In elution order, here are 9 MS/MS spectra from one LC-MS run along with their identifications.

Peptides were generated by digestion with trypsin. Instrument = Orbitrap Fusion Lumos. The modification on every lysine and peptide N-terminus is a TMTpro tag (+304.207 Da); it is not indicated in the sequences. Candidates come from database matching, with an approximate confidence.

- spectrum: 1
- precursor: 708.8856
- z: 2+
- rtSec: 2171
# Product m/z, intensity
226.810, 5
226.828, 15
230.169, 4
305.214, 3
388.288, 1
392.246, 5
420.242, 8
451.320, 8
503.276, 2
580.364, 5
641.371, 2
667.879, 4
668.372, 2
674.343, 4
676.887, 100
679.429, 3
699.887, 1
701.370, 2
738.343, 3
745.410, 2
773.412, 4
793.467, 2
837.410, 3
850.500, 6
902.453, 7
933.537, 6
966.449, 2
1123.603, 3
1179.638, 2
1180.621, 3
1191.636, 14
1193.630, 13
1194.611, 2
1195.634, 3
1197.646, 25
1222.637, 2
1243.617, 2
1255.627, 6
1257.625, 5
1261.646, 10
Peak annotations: 451.320 y1 | 580.364 y2 | 679.429 y3 | 793.467 y4 | 850.500 y5 | 420.242 b1 | 738.343 b4 | 837.410 b5 | 966.449 b6 | 933.537 y6-CH4SO | 503.276 b2-CH4SO | 674.343 b4-CH4SO | 773.412 b5-CH4SO | 902.453 b6-CH4SO | 392.246 a1 | 676.887 p-CH4SO++ | 699.887 p-H2O++ | 305.214 tag ion
Peptide candidates: {"DM[Oxidation]GNVEK": "firm, 99%"}
Share of listed intensity explained: 58%; Neutral mass: 1415.757 Da

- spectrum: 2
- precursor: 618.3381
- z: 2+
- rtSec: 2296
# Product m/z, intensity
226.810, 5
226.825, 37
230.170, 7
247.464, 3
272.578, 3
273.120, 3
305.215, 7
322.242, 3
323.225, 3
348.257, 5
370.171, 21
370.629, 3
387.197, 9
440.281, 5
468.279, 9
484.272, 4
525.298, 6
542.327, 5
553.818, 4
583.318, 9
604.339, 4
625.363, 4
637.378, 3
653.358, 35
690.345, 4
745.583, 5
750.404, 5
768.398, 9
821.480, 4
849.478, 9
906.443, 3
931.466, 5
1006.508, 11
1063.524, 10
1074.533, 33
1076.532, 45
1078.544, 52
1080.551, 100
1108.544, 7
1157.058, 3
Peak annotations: 387.197 y3 | 583.318 y5 | 768.398 y7 | 468.279 b1 | 525.298 b2 | 653.358 b3 | 750.404 b4 | 849.478 b5 | 273.120 y2-NH3 | 370.171 y3-NH3 | 440.281 a1 | 625.363 a3 | 821.480 a5 | 305.215 tag ion
Peptide candidates: {"YGQPVPDR": "good, 95%"}
Share of listed intensity explained: 27%; Neutral mass: 1234.662 Da

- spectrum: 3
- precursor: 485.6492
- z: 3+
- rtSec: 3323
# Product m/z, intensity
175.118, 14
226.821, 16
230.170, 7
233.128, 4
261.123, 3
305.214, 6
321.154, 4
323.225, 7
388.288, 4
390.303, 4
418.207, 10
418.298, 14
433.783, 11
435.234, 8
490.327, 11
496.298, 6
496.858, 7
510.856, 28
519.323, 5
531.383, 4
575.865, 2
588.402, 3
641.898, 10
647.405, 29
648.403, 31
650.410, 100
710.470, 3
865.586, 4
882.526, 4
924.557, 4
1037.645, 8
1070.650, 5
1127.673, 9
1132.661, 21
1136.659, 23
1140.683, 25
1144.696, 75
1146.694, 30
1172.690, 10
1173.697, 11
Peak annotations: 175.118 y1 | 435.234 y3 | 924.557 y5 | 1037.645 y6 | 519.323 y6++ | 418.298 b1 | 531.383 b2 | 588.402 b3 | 510.856 b4++ | 321.154 y2-NH3 | 418.207 y3-NH3 | 390.303 a1 | 305.214 tag ion
Peptide candidates: {"ILGKPYR": "good, 95%"}
Share of listed intensity explained: 19%; Neutral mass: 1453.926 Da

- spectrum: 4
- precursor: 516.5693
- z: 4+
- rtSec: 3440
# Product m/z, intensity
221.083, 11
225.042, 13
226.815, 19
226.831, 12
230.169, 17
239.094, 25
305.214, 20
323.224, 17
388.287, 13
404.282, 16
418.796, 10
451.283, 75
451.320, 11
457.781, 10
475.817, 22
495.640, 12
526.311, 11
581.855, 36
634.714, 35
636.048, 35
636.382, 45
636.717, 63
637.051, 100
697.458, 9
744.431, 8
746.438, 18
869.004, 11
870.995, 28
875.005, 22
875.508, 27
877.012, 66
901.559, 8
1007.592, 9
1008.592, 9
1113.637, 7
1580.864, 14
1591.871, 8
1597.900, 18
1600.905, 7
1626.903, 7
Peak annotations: 901.559 y4 | 451.283 y4++ | 1113.637 y6 | 404.282 b1 | 418.796 b2++ | 475.817 b3++ | 581.855 b5++ | 305.214 tag ion
Peptide candidates: {"VKNPDFFKR": "good, 95%"}
Share of listed intensity explained: 21%; Neutral mass: 2062.248 Da

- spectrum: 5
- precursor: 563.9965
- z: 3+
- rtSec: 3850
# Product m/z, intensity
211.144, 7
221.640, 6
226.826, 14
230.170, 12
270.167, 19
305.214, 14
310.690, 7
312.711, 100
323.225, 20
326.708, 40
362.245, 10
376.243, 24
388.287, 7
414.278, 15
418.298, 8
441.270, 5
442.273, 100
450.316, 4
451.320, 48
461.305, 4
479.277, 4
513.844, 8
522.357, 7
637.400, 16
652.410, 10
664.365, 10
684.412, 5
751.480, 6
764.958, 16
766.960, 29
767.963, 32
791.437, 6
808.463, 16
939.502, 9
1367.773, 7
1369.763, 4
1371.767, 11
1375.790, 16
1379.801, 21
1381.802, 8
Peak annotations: 451.320 y1 | 637.400 y2 | 808.463 y4 | 939.502 y5 | 442.273 b1 | 221.640 b1++ | 270.167 b2++ | 652.410 b3 | 326.708 b3++ | 751.480 b4 | 376.243 b4++ | 310.690 y2-NH3++ | 791.437 y4-NH3 | 414.278 a1 | 211.144 PL internal | 305.214 tag ion
Peptide candidates: {"HPLVMGNWK": "firm, 99%"}
Share of listed intensity explained: 48%; Neutral mass: 1688.968 Da

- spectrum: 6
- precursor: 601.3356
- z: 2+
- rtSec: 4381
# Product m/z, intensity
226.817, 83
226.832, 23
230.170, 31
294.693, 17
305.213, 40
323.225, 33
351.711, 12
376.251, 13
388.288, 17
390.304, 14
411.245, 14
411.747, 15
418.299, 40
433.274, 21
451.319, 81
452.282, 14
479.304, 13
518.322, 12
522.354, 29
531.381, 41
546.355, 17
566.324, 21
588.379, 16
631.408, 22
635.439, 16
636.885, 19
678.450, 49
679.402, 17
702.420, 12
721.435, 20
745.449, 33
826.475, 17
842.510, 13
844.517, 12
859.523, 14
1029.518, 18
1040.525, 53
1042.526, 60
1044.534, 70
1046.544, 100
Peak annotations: 452.282 b1 | 566.324 b2 | 679.402 b3 | 826.475 b4 | 305.213 tag ion
Peptide candidates: {"FNLFNSR": "good, 85%"}
Share of listed intensity explained: 9%; Neutral mass: 1200.657 Da

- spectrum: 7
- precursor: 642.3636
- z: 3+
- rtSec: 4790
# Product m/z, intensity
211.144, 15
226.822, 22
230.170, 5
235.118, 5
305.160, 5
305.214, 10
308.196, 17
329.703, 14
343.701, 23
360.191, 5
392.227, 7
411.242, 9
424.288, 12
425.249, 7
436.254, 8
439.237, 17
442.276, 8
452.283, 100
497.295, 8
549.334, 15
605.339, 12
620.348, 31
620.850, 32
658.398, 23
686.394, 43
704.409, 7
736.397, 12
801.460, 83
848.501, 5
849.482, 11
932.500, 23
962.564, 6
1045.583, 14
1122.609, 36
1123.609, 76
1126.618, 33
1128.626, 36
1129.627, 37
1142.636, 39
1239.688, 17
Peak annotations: 442.276 y4 | 605.339 y5 | 704.409 y6 | 801.460 y7 | 932.500 y8 | 1045.583 y9 | 1142.636 y10 | 1239.688 y11 | 620.348 y11++ | 452.283 b1 | 549.334 b2 | 686.394 b3 | 343.701 b3++ | 392.227 b4++ | 497.295 b6++ | 425.249 y4-NH3 | 424.288 a1 | 658.398 a3 | 211.144 PL internal | 235.118 PH internal | 308.196 PPL internal | 360.191 PVY internal | 439.237 PPLM internal | 305.214 tag ion | 620.850 y11++ M+1
Peptide candidates: {"FPHPPLMPVYPVAR": "firm, 99%"}
Share of listed intensity explained: 65%; Neutral mass: 1924.069 Da

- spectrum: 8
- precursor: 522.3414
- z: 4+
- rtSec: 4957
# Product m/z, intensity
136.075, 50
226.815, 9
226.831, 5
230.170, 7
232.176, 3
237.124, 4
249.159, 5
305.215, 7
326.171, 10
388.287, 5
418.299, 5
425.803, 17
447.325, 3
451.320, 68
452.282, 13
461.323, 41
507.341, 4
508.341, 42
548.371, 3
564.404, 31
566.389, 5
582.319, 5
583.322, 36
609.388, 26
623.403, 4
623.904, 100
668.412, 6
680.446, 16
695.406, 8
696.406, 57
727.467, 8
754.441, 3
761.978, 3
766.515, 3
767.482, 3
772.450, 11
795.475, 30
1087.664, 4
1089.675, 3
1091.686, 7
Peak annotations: 451.320 y1 | 564.404 y2 | 727.467 y3 | 418.299 b1 | 425.803 b2++ | 461.323 b3++ | 566.389 b5++ | 623.904 b6++ | 680.446 b7++ | 761.978 b8++ | 326.171 PLD internal | 136.075 Imm-Y | 305.215 tag ion
Peptide candidates: {"LKAPLDIYLK": "firm, 99%"}
Share of listed intensity explained: 54%; Neutral mass: 2085.336 Da
Probable second peptide in the scan: FMLVYTGK/3 at m/z 522.98, with 508.341 y2 | 583.322 b2 | 609.388 y3 | 696.406 b3 | 772.450 y4 | 795.475 b4

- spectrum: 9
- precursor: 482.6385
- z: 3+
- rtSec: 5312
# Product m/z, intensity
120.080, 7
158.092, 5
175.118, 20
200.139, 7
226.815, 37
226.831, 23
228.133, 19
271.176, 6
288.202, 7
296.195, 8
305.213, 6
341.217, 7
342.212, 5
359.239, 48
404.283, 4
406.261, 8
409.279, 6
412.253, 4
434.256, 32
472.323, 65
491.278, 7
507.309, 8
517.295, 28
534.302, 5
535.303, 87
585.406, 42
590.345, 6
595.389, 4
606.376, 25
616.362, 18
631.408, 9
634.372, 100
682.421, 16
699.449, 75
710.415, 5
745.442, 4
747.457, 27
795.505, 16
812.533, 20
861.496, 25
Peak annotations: 175.118 y1 | 288.202 y2 | 359.239 y3 | 472.323 y4 | 585.406 y5 | 699.449 y6 | 812.533 y7 | 434.256 b1 | 535.303 b2 | 634.372 b3 | 747.457 b4 | 861.496 b5 | 158.092 y1-NH3 | 271.176 y2-NH3 | 342.212 y3-NH3 | 682.421 y6-NH3 | 795.505 y7-NH3 | 517.295 b2-H2O | 616.362 b3-H2O | 406.261 a1 | 507.309 a2 | 606.376 a3 | 200.139 LN-CO internal | 228.133 LN internal | 341.217 LNL internal | 412.253 NLLA internal | 305.213 tag ion
Peptide candidates: {"ETVLNLLALR": "firm, 99%"}
Share of listed intensity explained: 85%; Neutral mass: 1444.894 Da